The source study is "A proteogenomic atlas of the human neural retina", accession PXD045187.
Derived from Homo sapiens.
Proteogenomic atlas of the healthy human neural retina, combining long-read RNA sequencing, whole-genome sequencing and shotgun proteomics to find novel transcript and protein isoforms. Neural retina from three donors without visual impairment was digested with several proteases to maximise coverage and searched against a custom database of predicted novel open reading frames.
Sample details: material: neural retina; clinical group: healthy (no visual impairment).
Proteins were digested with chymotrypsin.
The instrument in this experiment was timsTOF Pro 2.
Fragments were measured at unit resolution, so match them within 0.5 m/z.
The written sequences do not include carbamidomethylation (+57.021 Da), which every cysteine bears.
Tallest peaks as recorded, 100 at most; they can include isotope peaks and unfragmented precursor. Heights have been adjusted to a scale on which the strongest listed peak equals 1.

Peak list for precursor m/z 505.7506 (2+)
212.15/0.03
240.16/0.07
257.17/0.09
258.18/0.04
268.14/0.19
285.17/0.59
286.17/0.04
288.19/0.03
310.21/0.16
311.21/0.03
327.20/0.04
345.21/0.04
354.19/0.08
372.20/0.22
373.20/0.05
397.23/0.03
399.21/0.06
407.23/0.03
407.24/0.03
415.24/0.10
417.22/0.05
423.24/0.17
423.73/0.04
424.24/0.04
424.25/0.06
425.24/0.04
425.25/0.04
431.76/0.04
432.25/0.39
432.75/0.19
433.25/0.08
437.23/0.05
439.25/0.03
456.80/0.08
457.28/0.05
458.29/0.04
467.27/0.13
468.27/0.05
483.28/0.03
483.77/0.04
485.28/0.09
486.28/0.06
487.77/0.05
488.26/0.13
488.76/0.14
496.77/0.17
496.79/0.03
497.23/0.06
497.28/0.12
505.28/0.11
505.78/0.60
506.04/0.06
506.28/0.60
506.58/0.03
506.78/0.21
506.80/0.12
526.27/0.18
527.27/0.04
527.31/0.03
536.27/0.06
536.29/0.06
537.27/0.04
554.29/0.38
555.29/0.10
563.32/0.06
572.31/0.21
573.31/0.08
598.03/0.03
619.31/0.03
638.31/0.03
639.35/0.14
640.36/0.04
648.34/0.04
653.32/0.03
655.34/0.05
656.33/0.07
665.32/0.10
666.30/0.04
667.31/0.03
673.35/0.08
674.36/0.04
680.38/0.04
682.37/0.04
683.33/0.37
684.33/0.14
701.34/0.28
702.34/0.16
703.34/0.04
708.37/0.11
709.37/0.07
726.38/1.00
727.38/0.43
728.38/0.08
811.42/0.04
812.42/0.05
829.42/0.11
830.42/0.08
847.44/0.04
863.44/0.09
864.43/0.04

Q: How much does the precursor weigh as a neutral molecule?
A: It is 1009.487 Da, since (m/z − 1.00728) × 2 gives that value.

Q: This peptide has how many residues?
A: Residues: 8.

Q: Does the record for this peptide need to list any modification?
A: No reportable modification.

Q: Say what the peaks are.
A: y6 at 726.38, b2 at 285.17, y6 isotope at 727.38, y7^2 at 432.25, b5-H2O at 554.29, b6-H2O at 683.33, b6 at 701.34, b3 at 372.20, b5 at 572.31, y4 at 526.27, precursor-H2O^2 at 496.77, y2 at 310.21, b6 isotope at 702.34, y5 at 639.35, b6-H2O isotope at 684.33, b4-H2O at 467.27, y6-H2O at 708.37, b7 at 829.42, b5-H2O isotope at 555.29, b7^2 at 415.24, a2 at 257.17, b4 at 485.28, y7 at 863.44, b5 isotope at 573.31, b3-H2O at 354.19, b4-H2O isotope at 468.27, b7-NH3 at 812.42, b3 isotope at 373.20, b7-H2O at 811.42, y5 isotope at 640.36, y4 isotope at 527.27, y7 isotope at 864.43, y3 at 439.25

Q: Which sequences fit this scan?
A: FHSLSEKY
Reliability: 0.99

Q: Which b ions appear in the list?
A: b2, b3, b4, b5, b6 and b7.

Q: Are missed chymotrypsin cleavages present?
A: 2, C-terminal to F1 and L4.